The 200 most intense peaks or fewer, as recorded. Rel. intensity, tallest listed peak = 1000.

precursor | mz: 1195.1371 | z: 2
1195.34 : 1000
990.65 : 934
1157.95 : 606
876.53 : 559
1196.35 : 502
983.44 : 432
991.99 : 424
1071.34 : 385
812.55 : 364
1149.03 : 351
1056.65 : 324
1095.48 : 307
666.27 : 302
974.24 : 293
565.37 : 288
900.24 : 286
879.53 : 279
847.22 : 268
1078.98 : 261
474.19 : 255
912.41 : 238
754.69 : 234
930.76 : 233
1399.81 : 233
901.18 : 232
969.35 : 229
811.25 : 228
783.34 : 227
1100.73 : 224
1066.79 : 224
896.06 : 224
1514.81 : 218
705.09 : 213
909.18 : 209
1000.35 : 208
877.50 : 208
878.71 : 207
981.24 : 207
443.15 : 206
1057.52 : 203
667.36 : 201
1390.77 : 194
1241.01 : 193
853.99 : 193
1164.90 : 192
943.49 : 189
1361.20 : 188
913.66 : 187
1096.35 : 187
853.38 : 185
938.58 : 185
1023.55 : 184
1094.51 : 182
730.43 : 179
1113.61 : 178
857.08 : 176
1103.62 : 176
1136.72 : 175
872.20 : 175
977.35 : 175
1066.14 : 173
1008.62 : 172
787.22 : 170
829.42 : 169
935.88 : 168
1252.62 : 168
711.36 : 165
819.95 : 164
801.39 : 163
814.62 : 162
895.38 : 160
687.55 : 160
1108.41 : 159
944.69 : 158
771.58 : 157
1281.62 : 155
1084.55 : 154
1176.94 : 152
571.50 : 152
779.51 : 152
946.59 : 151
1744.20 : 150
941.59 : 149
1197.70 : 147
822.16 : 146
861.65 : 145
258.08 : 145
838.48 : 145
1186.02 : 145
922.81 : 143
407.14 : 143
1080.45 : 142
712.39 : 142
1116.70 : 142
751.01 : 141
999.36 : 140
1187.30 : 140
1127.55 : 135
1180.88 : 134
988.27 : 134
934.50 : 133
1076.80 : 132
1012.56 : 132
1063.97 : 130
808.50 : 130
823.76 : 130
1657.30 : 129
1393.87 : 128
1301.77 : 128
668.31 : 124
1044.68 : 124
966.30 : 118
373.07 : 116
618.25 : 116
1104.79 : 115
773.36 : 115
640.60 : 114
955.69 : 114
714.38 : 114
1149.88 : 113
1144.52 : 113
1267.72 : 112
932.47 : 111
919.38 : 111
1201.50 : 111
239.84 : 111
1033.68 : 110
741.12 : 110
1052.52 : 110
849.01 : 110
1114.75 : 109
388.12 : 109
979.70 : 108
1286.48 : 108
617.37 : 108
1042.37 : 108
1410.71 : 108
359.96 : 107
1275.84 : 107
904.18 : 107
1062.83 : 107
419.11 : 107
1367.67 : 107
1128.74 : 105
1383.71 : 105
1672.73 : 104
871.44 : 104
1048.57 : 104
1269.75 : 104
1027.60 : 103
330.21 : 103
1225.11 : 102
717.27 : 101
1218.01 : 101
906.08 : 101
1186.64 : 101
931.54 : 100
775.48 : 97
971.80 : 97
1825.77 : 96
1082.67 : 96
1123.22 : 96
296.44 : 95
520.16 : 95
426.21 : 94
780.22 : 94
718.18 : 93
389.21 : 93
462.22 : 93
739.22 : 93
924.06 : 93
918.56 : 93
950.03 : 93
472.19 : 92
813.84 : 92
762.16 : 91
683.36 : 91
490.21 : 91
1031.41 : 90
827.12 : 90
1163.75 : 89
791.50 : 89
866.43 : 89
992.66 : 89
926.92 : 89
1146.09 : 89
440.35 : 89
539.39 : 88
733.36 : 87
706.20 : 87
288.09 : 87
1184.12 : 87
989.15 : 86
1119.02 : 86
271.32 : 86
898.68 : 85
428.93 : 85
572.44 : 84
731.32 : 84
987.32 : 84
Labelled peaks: y4 407.14, y6 565.37, b5 571.50, y7 666.27, y8 779.51, b8-NH3 861.65, y9 876.53, y9+i 877.50, y19^2 974.24, y10 990.65, b9 or b19^2 991.99, y21^2 1095.48, b22^2 1157.95, b13 1399.81
Peptide call: SLIEKPPILSSSFNPITGTM[Oxidation]LAG
Assignment confidence: 0.99
Other candidates: nothing close
Chemical formula: C107H177N25O34S
Monoisotopic mass: 2388.2610 Da
Share of listed intensity explained: 14%
From protein: Mediator of RNA polymerase II transcription subunit 19 (MED19, A0JLT2)
Location: 129-151
Species: Homo sapiens
Cleavage: one end was not made by the enzyme
Order not fixed by the main ion series: S1-L2, I3-E4, P6-F13, G18-T19, M20-A22

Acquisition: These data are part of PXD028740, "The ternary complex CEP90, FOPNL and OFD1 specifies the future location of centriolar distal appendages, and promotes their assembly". Source organism: Homo sapiens. Digestion enzyme: trypsin. The instrument was Orbitrap Fusion, and the fragmentation method was CID. The fragment scans are low resolution (about ±0.5 m/z).